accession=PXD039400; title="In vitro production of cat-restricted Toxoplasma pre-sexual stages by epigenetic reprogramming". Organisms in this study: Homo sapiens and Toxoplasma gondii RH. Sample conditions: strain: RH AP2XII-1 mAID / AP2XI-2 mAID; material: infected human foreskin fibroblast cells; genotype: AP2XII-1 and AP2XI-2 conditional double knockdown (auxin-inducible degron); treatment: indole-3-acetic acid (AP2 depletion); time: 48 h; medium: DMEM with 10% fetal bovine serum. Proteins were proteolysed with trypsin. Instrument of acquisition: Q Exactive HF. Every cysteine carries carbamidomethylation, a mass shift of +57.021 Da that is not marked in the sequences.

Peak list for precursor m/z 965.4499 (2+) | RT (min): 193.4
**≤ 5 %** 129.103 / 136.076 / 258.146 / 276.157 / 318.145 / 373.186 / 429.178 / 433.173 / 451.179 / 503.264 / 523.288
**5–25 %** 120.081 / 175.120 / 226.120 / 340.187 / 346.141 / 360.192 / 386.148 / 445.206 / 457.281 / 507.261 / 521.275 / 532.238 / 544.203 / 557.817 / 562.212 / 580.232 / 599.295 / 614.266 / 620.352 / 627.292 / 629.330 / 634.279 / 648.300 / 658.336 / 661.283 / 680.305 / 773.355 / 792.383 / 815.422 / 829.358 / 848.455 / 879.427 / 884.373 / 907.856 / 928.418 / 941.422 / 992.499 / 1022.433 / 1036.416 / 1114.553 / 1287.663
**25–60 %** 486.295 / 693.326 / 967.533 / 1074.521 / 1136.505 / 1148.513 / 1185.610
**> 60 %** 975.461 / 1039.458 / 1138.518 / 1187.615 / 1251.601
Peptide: ESFTDVLVCSVGDNM[Oxidation]LK
Match confidence: 99%
Next best: none in contention
Monoisotopic mass: 1928.8860 Da
Precursor error: -0.4 ppm
Intensity explained: 52%
Cleavages seen: 8 of 16
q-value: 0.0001
Residues whose order the peaks leave open: E1-D5, G12-D13, N14-K17
Peaks accounted for: immonium F 120.081, y1-H2O 129.103, b3-H2O 346.141, y4-CH4SO 457.281, y4-H2O 503.264, y4 521.275, b5-H2O 562.212, b5 580.232, y6-CH4SO 629.330, b6-H2O 661.283, y6 693.326, b7 792.383, y8 879.427, y9-CH4SO 975.461, y9-NH3 1022.433, y9 1039.458, y10-CH4SO 1074.521, b10 1138.518, y11-CH4SO 1187.615, y11 1251.601